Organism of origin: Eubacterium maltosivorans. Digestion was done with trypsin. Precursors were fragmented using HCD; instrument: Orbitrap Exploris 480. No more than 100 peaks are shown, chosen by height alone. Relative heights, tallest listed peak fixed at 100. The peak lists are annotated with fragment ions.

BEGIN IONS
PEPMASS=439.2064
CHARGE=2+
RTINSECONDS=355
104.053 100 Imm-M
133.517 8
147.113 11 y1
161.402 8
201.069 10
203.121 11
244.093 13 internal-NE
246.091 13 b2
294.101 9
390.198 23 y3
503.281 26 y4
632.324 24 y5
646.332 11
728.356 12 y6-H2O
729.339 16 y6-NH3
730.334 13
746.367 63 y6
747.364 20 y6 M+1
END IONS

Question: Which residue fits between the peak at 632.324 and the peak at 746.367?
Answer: A residue mass of 114.043, that of asparagine (N), matches the observed gap of 114.043.

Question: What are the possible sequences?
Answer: MNELNEK
Match probability: 99%